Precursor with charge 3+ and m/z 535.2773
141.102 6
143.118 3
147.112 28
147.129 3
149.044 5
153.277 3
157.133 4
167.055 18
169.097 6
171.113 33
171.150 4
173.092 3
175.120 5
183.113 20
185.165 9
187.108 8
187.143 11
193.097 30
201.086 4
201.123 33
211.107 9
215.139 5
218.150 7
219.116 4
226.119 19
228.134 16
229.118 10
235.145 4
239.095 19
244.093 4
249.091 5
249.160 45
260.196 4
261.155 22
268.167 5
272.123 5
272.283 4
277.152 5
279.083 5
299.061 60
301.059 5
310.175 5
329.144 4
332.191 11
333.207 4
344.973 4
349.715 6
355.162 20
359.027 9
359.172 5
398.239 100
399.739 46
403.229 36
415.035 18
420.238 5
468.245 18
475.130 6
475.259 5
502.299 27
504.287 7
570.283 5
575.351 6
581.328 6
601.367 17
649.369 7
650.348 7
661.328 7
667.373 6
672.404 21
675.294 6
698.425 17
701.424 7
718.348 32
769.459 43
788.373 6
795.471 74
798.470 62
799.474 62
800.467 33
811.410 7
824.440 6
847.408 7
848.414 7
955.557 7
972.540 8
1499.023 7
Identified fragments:
y1: 147.112
y2: 261.155
y3: 332.191
y4: 403.229
y5: 502.299
y6: 601.367
y7: 672.404
y8: 769.459
b2: 229.118
b2-H2O: 211.107
b3-H2O: 310.175
a2: 201.123
int(PAV): 268.167
int(VQM): 359.172
Rank 1: EVVQMM(+15.99)TPAVVAANK
Probability: 60%
Alternatives: EVVQM(+15.99)MTPAVVAANK - 40%
Observed mass: 1602.810 Da

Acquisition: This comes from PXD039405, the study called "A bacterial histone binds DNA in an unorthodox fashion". Sample conditions: organism: Bdellovibrio bacteriovorus; material: cells; extract: whole cell extract; method: Q Exactive, HCD, 120 min gradient. Proteins were cut into peptides with trypsin. Tandem mass spectra were obtained by HCD.